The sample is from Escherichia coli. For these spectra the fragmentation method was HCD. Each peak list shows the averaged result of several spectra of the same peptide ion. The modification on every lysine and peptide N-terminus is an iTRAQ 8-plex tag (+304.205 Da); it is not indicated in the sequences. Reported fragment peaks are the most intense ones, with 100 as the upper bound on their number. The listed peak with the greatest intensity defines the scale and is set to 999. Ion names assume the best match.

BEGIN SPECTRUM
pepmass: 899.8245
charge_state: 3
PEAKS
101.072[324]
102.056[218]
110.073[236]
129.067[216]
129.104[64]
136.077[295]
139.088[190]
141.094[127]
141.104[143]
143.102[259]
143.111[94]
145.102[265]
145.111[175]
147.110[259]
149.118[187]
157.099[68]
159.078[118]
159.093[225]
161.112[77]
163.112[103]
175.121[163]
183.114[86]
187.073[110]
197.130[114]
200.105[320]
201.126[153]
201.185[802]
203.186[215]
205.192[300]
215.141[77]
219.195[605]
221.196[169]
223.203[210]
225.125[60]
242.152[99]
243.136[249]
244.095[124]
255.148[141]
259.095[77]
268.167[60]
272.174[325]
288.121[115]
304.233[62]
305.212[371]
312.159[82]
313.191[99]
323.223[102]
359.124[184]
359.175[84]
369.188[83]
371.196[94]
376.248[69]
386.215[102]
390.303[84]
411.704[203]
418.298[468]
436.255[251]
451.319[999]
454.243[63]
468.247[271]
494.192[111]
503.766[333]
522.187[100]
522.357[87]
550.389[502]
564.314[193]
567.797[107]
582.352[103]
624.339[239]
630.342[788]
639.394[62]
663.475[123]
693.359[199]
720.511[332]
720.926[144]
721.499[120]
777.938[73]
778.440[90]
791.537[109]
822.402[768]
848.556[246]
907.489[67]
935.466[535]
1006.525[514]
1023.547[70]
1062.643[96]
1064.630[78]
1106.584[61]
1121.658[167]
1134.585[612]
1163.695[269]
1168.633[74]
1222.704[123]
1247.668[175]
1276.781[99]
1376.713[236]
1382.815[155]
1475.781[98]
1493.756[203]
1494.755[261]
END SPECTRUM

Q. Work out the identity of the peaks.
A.
451.319 y1
550.389 y2
663.475 y3
791.537 y5
848.556 y6
1064.630 y8
1121.658 y9
1222.704 y10
436.255 b1
564.314 b2
693.359 b3
822.402 b4
1006.525 b6
1134.585 b7
1247.668 b8
1376.713 b9
1475.781 b10
1106.584 a7
242.152 int(AGL)
288.121 int(TGE)
313.191 int(IAQ)
371.196 int(QLE)
101.072 Imm-Q
102.056 Imm-E
305.212 cleaved tag

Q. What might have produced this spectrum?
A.
1) MQEEIAQLEVTGESGAGLVK: confident

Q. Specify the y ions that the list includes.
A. y1, y2, y3, y5, y6, y8, y9 and y10.

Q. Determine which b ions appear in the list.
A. b1, b2, b3, b4, b6, b7, b8, b9 and b10.